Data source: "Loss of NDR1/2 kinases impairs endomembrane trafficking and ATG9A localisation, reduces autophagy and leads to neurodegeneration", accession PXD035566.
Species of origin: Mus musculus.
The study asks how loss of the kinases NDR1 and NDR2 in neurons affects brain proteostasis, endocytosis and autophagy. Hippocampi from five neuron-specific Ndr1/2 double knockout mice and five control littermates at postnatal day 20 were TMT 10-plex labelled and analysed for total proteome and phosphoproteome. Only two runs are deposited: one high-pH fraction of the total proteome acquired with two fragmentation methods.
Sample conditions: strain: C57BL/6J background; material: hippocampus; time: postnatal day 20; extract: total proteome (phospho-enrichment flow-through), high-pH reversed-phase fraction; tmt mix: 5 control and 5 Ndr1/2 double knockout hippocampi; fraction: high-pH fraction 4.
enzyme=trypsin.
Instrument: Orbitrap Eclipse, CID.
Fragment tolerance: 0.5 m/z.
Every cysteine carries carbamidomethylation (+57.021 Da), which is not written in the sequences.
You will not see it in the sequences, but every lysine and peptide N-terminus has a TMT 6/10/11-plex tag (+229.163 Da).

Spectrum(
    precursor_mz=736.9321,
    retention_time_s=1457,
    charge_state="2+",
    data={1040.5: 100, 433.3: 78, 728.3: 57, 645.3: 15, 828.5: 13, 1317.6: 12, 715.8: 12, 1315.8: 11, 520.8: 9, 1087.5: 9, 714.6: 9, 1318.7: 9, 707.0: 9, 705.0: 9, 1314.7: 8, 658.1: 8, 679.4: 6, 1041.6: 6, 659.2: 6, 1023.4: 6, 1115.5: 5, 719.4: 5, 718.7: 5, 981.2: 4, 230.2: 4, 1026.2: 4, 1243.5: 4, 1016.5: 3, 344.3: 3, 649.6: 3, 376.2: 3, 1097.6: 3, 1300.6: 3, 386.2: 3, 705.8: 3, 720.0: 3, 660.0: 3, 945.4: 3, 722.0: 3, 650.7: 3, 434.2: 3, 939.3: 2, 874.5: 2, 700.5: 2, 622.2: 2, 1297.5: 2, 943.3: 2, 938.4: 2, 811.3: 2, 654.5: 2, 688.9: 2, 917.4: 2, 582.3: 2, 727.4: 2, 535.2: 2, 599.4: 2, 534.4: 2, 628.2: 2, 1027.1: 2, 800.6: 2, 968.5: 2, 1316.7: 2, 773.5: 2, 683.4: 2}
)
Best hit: RAAATQPDGK
Posterior probability: 99%
Close rivals: n/a
PTMs: only the fixed ones
Elemental formula: C57[13C]8H111N17[15N]2O19
Theoretical neutral mass: 1471.8513 Da
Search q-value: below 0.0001
Taxon: Mus musculus
Residues the ladder does not order: P7-D8
Matched peaks: y1 at 376.2 | b1 at 386.2 | y2 at 433.3 | y2 M+1 at 434.2 | b8^2 at 520.8 | b4-17 at 582.3 | y4-17 at 628.2 | y4 at 645.3 | b5-17 at 683.4 | b5 at 700.5 | prec-18^2 at 728.3 | b6-17 at 811.3 | b6 at 828.5 | y6 at 874.5 | y7 at 945.4 | y8 at 1016.5 | b8-17 at 1023.4 | b8 at 1040.5 | b8 M+1 at 1041.6 | y9 at 1087.5 | b9 at 1097.6